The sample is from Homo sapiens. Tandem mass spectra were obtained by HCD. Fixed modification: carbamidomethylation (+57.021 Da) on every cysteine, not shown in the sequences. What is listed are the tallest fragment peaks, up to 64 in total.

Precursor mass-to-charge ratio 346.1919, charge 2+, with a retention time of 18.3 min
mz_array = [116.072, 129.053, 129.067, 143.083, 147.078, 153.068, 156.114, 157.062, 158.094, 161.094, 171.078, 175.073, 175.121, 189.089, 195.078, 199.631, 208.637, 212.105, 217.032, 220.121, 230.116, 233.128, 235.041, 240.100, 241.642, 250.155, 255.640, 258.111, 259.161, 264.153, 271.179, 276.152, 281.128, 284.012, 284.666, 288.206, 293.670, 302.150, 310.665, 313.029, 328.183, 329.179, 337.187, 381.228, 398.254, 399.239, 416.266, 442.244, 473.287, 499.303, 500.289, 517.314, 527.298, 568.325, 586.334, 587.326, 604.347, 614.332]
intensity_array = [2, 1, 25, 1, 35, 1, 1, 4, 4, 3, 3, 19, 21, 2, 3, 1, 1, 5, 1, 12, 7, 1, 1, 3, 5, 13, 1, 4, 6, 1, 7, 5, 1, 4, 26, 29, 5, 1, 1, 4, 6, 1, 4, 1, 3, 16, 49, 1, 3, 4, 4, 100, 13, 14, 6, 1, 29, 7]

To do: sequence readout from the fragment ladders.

Precursor m/z 346.1919, charge 2+, neutral mass 690.369 Da.

y ions: C-terminus first, starting mass water plus a proton (19.018):
y1 175.121: +156.103 = R
y2 288.206: +113.085 = L/I
y3 416.266: +128.060 = Q
y4 517.314: +101.048 = T
y5 604.347: +87.033 = S
Step from the final y ion to the whole peptide (MH+): 87.03 = S

Result: SSTQLR, 690.366 Da (calculated). The steps do not tell L from I, so the letters chosen there are not shown by the ladders.

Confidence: 99%
Peak assignments: 517.314 = y_4+, 416.266 = y_3+, 147.078 = a_2+, 604.347 = y_5+, 288.206 = y_2+, 175.121 = y_1+, 175.073 = b_2+, 399.239 = y_3-NH3+, 250.155 = y_4-H2O++, 271.179 = y_2-NH3+, 230.116 = internal TQ, 586.334 = y_5-H2O+, 259.161 = y_4++, 212.105 = internal TQ-H2O, 293.670 = y_5-H2O++, 258.111 = b_3-H2O+, 500.289 = y_4-NH3+, 337.187 = precursor-H2O++, 157.062 = b_2-H2O+, 158.094 = y_1-NH3+, 499.303 = y_4-H2O+, 171.078 = internal ST-H2O, 398.254 = y_3-H2O+, 161.094 = internal ST-CO, 189.089 = internal ST, 587.326 = y_5-NH3+